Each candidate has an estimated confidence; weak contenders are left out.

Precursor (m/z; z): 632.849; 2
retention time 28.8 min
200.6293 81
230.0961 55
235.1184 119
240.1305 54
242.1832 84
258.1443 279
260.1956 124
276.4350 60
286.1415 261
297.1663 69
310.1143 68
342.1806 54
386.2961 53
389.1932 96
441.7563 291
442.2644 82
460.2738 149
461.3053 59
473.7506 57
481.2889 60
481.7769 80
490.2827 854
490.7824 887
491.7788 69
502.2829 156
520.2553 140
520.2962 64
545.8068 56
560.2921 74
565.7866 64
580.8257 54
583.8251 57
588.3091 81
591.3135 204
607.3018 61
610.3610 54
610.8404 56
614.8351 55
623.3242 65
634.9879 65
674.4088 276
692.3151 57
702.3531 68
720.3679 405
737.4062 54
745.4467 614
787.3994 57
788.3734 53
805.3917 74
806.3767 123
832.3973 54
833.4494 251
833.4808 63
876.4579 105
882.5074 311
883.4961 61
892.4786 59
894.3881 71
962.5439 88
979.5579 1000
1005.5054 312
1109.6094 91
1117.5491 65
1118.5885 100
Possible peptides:
* (cam)-VEPHATIAEIK (65%)
* VE(cam)PHATIAEIK (10%)
* another sequence or form (25%)
The peaks do not settle the modification site.
Ion assignments under the best match: [(235.1184, "int. PH"), (258.1443, "a2"), (260.1956, "y2"), (286.1415, "b2"), (441.7563, "y8 2+"), (442.2644, "y4-H2O"), (460.2738, "y4"), (481.7769, "y9-NH3 2+"), (490.2827, "y9 2+"), (490.7824, "y9 2+ iso1"), (520.2553, "b4"), (545.8068, "y10-H2O 2+"), (674.4088, "y6"), (745.4467, "y7"), (787.3994, "b7-H2O"), (876.4579, "b8"), (882.5074, "y8"), (962.5439, "y9-NH3"), (979.5579, "y9"), (1005.5054, "b9"), (1118.5885, "b10")]

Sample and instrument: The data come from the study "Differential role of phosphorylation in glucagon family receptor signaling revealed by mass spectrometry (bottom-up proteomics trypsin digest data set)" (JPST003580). Sample: Homo sapiens. Digestion was done with trypsin.